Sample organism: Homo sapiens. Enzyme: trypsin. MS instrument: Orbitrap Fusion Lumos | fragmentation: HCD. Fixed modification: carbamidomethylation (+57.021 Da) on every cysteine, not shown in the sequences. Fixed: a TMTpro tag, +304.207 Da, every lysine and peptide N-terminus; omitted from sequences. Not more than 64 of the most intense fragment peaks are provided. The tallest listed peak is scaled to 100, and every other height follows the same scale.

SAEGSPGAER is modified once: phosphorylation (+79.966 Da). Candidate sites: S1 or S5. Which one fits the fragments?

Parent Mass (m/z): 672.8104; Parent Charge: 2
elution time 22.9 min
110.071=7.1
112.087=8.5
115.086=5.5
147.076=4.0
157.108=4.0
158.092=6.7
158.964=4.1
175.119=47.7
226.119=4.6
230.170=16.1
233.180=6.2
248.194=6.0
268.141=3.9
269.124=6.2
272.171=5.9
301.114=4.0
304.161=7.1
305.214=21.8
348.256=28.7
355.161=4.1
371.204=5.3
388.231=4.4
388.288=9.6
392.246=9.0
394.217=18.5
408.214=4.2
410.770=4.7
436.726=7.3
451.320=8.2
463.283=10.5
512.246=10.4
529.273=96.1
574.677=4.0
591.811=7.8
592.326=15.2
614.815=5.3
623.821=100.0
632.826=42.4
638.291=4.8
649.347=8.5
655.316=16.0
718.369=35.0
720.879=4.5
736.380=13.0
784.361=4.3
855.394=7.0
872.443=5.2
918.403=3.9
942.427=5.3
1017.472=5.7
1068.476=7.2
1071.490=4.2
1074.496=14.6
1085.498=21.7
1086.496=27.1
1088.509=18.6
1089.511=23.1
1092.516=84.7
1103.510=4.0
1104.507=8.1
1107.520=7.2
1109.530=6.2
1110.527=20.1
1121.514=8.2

What is seen for b1 at 392.246, b2 at 463.283 and b3 at 592.326 fits S5 and does not fit S1. SAEGS(ph)PGAER, modified at S5.

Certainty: 99%
Peak annotations: 112.087 is immonium R-17, 157.108 is y1-18, 158.092 is y1-17, 175.119 is y1, 226.119 is int. PGA, 304.161 is y2, 305.214 is whole tag, 355.161 is int. PGAE, 392.246 is b1, 463.283 is b2, 512.246 is y5-17, 529.273 is y5, 592.326 is b3, 623.821 is precursor-98^2, 649.347 is b4, 655.316 is y7-98, 718.369 is b5-98, 784.361 is y8-98, 855.394 is y9-98, 872.443 is b7-98